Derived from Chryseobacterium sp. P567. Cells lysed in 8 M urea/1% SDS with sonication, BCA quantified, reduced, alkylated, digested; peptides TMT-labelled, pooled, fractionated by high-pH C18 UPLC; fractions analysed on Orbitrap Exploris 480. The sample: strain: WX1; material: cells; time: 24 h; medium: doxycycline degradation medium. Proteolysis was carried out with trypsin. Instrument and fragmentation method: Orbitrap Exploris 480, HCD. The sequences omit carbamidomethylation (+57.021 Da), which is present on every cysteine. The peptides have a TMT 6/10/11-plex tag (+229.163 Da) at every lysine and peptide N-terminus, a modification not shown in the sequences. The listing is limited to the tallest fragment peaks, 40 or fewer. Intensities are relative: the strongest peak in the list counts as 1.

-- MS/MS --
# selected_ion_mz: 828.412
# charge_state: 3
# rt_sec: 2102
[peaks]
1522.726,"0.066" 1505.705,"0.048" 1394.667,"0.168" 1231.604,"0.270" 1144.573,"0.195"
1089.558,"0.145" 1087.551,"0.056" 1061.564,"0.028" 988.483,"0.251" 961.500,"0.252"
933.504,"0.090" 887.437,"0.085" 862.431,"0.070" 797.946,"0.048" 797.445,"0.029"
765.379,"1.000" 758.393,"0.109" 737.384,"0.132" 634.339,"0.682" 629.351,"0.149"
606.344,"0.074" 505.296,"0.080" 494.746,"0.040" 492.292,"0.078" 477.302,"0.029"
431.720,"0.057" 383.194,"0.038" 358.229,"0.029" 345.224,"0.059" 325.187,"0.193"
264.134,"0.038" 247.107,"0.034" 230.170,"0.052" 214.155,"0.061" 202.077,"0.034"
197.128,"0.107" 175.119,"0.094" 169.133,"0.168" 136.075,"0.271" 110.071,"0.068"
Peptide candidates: {"AGFEMPVQYSGVTEEHFAVR": "firm, 99%"}
Elemental formula: C109[13C]4H168N27[15N]O33S | Calculated monoisotopic mass: 2482.2154 Da | Intensity explained: 94% | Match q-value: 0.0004 | Observed mass: 2482.214 Da | Termini: one end was not made by the enzyme
Peak assignments: 110.071 = H immonium; 136.075 = Y immonium; 169.133 = int PV-28; 175.119 = y1; 197.128 = int PV; 230.170 = tag ion; 325.187 = int PVQ; 345.224 = y3; 358.229 = b2; 477.302 = a3; 492.292 = y4; 494.746 = y8^2+; 505.296 = b3; 606.344 = a4; 629.351 = y5; 634.339 = b4; 737.384 = a5; 758.393 = y6; 765.379 = b5; 862.431 = b6; 887.437 = y7; 933.504 = a7; 961.500 = b7; 988.483 = y8; 1061.564 = a8; 1087.551 = y9; 1089.558 = b8; 1144.573 = y10; 1231.604 = y11; 1394.667 = y12; 1505.705 = y13-17; 1522.726 = y13